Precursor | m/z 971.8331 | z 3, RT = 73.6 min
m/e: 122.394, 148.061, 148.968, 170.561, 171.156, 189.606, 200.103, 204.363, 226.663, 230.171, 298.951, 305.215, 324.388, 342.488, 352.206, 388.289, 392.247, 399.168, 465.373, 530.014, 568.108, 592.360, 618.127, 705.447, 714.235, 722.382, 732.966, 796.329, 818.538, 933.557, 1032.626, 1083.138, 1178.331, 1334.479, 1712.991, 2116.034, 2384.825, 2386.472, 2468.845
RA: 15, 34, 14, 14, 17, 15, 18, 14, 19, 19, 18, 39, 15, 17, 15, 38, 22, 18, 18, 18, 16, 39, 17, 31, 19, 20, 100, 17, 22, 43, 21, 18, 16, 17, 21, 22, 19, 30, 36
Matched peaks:
m/z 148.061: y1
m/z 305.215: tag ion
m/z 392.247: b1
m/z 399.168: int. PWD
m/z 592.360: b3
m/z 705.447: b4
m/z 732.966: b8(2+)
m/z 818.538: b5
m/z 933.557: b6
m/z 1032.626: b7
Possible sequences:
* (tmtpro)-SSILLDVK(tmtpro)PWDDETDMAQLE	90%
Chemical formula: C116[13C]14H207N25[15N]4O43S
Calculated mass: 2912.4974 Da
Error: -6.8 ppm
Cleavages seen: 8 of 19
Species: Homo sapiens
Precursor neutral mass: 2912.477 Da
Specificity: one end was not made by the enzyme
Order not fixed by the main ion series: S2-I3, P9-L19

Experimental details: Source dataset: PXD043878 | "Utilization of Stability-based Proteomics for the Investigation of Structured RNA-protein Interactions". Derived from Homo sapiens. Conditions of this sample: strain: LNCaP; material: nuclear lysate. Peptides were generated by digestion with trypsin. Acquisition details: instrument Orbitrap Exploris 480, fragmentation HCD.